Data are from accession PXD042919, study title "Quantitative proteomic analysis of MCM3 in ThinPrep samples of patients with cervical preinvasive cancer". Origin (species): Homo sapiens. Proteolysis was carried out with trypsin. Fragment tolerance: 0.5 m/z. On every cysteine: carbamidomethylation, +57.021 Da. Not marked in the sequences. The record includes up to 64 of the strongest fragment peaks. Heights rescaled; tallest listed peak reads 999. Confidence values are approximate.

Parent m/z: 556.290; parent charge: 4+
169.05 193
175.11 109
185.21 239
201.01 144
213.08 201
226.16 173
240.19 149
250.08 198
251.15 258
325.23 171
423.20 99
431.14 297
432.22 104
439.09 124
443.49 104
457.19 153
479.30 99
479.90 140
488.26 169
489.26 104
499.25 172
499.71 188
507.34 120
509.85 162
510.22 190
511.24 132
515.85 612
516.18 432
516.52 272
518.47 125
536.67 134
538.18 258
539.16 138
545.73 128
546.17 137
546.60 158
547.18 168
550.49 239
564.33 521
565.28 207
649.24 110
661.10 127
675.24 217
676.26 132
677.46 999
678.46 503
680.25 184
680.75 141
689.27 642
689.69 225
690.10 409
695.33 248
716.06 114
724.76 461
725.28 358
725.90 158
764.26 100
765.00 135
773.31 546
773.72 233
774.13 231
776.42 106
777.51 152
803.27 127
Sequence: LGPKPALPAGTEDTAKEDAANR [confident]
Monoisotopic mass: 2221.1339 Da
Bonds covered: 9 of 21
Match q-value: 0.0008
Termini: one end was not made by the enzyme
Labelled peaks: 175.11 is y1; 250.08 is b3-H2O; 423.20 is b9(2+); 431.14 is y4; 432.22 is y4 iso1; 515.85 is y15(3+); 546.17 is y5; 564.33 is b6; 565.28 is b6 iso1; 675.24 is y6; 677.46 is b7; 678.46 is b7 iso1; 689.27 is y13(2+); 724.76 is y14(2+); 773.31 is y15(2+); 803.27 is y7